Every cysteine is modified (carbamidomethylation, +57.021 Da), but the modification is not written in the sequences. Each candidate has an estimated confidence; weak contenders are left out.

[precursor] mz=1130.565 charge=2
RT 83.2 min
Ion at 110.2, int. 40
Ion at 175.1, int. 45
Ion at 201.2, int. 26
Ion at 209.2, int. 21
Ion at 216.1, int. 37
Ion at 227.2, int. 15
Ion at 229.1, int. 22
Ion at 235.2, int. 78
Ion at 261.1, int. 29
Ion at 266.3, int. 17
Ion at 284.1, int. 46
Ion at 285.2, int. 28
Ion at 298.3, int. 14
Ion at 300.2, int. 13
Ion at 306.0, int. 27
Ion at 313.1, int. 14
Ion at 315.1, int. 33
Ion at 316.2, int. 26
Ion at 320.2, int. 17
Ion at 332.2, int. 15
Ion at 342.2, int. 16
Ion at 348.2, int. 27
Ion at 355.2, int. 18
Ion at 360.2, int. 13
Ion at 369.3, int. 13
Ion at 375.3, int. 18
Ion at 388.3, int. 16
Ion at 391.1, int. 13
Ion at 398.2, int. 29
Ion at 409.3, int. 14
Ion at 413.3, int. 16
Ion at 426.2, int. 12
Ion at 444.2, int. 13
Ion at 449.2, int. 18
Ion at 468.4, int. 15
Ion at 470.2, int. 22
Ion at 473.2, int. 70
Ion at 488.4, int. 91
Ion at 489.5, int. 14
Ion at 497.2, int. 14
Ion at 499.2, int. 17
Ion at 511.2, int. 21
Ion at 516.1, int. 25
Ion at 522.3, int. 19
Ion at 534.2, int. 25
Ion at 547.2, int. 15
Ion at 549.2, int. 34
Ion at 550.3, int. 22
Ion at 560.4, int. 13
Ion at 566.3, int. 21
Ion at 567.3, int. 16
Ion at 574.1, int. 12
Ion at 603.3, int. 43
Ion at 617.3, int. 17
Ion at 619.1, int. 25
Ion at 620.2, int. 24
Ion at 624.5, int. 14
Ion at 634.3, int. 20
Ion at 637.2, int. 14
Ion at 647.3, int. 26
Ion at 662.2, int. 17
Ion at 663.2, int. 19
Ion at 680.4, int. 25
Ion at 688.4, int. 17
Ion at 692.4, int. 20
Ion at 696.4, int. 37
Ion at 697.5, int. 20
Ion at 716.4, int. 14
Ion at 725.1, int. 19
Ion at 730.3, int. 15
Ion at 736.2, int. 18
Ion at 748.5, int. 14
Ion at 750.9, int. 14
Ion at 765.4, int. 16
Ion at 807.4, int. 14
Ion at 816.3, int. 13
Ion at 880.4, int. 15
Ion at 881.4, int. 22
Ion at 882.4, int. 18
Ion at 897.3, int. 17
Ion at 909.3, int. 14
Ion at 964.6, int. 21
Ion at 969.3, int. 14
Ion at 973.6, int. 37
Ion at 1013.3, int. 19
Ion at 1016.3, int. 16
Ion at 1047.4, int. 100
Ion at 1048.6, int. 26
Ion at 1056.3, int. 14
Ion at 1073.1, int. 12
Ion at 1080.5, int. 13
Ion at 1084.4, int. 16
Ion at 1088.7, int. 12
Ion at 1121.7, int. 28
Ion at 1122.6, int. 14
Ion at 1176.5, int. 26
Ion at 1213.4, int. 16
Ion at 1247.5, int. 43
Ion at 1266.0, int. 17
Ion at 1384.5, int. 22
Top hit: DLSW[Dioxidation]ITQHAEPYAIDITVR
P(correct): 0.90
PTMs: dioxidation on W4; Elemental formula: C101H154N26O33; Monoisotopic mass: 2259.1172 Da; Precursor neutral mass: 2259.115 Da
Peaks accounted for:
110.2,imm(H)
175.1,y1
201.2,a2
229.1,b2
298.3,b3-H2O
375.3,y3
488.4,y4
489.5,y4 13C
516.1,b4-H2O
534.2,b4
603.3,y5
624.5,y11 2+
647.3,b5
716.4,y6
730.3,b6-H2O
807.4,y14 2+
1013.3,b8
1047.4,y9
1048.6,y9 13C
1073.1,y18 2+
1084.4,b9
1121.7,precursor-H2O 2+
1176.5,y10
1213.4,b10
1247.5,y11
1384.5,y12

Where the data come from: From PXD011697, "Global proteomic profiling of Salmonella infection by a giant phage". Sample organism: Salmonella phage SPN3US. Sample details: material: cells; medium: M9CA medium with glucose. Protein cleavage by trypsin. The instrument was Orbitrap Fusion Lumos. Fragment m/z values are accurate only to about 0.5.